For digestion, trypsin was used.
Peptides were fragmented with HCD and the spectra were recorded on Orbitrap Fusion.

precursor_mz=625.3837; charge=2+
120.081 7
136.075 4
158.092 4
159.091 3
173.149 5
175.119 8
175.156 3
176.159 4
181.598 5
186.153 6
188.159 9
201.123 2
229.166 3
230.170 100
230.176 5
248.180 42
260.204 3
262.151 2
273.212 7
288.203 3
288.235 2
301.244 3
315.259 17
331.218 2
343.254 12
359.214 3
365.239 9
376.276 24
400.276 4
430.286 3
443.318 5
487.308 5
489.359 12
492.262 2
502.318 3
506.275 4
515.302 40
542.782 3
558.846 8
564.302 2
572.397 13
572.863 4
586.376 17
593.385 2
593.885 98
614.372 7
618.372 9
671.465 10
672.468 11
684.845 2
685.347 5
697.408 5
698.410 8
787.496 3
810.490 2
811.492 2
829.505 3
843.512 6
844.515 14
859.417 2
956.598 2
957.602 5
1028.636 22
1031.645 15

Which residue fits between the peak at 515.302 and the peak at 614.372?
A residue mass of 99.068, that of valine (V), matches the observed gap of 99.070.

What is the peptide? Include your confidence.
(+229.16)-IGDVM(+15.99)LK(+229.16)
Estimated confidence: 98%

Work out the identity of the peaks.
230.170 (cleaved tag) | 515.302 (b3) | 376.276 (y1) | 315.259 (a1) | 586.376 (a4) | 572.397 (y3-CH4SO) | 343.254 (b1) | 489.359 (y2) | 671.465 (y4-CH4SO) | 614.372 (b4) | 843.512 (y6-CH4SO) | 487.308 (a3) | 697.408 (b5-CH4SO) | 400.276 (b2) | 593.385 (precursor-CH4SO^2+) | 810.490 (b6-CH4SO)